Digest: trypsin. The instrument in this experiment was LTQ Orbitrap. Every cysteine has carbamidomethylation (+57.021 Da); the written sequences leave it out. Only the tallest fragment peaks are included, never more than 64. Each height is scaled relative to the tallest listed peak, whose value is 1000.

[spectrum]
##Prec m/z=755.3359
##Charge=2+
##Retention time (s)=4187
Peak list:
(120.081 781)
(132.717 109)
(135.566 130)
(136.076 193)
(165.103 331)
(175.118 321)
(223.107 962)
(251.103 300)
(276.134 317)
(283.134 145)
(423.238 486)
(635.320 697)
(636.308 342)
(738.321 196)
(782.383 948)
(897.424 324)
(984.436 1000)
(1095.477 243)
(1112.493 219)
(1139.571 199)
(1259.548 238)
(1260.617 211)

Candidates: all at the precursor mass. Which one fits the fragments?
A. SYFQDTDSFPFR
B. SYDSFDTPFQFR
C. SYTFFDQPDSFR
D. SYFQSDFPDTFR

D fits best. b and y ions that find a matching peak: 5 for A, 3 for B, 3 for C and 9 for D.

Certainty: 99%
Explained peaks: 175.118 y1 | 423.238 y3 | 635.320 y5 | 782.383 y6 | 897.424 y7 | 984.436 y8 | 1112.493 y9 | 1259.548 y10 | 251.103 b2 | 1095.477 y9-NH3 | 223.107 a2 | 276.134 int(FQ) | 120.081 immonium F | 136.076 immonium Y